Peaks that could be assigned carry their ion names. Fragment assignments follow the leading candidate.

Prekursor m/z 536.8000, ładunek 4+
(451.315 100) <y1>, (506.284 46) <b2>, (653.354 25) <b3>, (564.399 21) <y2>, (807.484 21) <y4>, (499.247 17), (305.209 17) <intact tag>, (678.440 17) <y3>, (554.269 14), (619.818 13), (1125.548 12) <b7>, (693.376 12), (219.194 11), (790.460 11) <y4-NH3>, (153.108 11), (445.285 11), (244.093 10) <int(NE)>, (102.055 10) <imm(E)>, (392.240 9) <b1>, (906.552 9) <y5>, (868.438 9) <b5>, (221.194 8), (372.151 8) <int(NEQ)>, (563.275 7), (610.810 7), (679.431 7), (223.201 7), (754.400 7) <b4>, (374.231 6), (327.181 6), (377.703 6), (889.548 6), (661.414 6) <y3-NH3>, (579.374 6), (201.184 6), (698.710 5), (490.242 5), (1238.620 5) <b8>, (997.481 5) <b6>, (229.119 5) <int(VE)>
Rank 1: (+304.21)-SNFTNEQLVENLK(+304.21)
Confidence: secure
PTMs: an iTRAQ 8-plex tag on the N-terminus and an iTRAQ 8-plex tag on K13
Theoretical neutral mass: 2143.1735 Da
Mass error: -1.2 ppm
Backbone bonds with an ion: 12 of 12
From protein: Large ribosomal subunit protein uL1c (rpl1, A0T0C1)
Location: 178-190
Organism: Phaeodactylum tricornutum

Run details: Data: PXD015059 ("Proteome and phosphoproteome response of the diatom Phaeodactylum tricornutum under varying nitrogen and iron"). The sample is from Phaeodactylum tricornutum. Proteins were proteolysed with trypsin. MS instrument: LTQ Orbitrap Velos.